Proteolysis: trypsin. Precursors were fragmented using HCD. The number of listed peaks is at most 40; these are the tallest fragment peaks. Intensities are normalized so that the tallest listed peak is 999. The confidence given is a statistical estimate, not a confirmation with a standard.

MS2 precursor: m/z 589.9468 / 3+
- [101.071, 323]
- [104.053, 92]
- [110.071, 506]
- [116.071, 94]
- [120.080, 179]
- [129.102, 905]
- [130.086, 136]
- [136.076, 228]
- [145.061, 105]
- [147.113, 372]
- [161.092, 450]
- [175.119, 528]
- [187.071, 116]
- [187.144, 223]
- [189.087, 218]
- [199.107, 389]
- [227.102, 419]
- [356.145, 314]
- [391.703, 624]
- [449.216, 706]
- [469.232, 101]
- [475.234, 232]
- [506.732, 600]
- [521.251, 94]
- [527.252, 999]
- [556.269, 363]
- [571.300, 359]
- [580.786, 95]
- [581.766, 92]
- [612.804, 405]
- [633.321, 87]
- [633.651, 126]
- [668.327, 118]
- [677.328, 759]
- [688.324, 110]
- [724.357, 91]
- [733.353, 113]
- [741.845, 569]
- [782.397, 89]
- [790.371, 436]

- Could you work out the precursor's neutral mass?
  The neutral mass is 1766.819 Da, from (m/z − 1.00728) × 3.

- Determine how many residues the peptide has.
  Residues: 15.

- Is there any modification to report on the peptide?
  Yes, report deamidation on N8.

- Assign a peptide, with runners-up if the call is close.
    TSPEELVN(deam)DHARENR (confident)

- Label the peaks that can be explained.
  y1: 175.119
y6: 782.397
y6^2: 391.703
y7^2: 449.216
y8^2: 506.732
y9^2: 556.269
y10^2: 612.804
y11^2: 677.328
y12^2: 741.845
y13^2: 790.371
y13^3: 527.252
b2: 189.087
y11-H2O^2: 668.327
a2: 161.092
int PE-CO: 199.107
int PE: 227.102
int PEE: 356.145
H immonium: 110.071